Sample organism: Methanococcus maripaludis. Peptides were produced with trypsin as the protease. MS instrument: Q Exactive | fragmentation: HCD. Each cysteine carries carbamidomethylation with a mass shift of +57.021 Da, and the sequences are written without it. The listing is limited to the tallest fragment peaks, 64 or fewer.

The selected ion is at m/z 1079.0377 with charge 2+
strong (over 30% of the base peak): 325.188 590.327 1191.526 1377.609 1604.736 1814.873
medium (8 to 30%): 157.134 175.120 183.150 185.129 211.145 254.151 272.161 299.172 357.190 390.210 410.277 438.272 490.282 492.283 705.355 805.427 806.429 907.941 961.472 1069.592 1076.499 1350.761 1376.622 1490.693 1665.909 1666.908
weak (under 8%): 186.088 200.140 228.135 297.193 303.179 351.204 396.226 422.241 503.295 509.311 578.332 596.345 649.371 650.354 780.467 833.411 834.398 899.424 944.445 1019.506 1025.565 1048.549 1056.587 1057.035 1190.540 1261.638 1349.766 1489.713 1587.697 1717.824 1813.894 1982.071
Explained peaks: y11 at 1377.609, b4-H2O at 325.188, y15 at 1814.873, y10 at 1191.526, y13 at 1604.736, y5 at 590.327, b3-H2O at 254.151, y1 at 175.120, y8 at 961.472, y12 at 1490.693, y9 at 1076.499, internal PINI at 438.272, y3 at 390.210, internal PI-CO at 183.150, b2 at 185.129, a2 at 157.134, b3 at 272.161, y6 at 705.355, internal PI at 211.145, y15++ at 907.941, y7 at 833.411, y2 at 303.179, y14 at 1717.824, b7-NH3 at 650.354, b5-H2O at 422.241, b8 at 780.467, internal IN-CO at 200.140, b7-H2O at 649.371, y13-NH3 at 1587.697, y4 at 503.295, y15-NH3++ at 899.424, internal IN at 228.135, y8-NH3 at 944.445, internal APIN at 396.226
Proposed peptide: ALSAPINIWN[Deamidated]DQQDSLSQR [0.99]
Theoretical neutral mass: 2156.0498 Da
Precursor error: +5.1 ppm
Intensity explained: 72%
Bond coverage: 17 of 18
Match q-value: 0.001
Observed mass: 2156.061 Da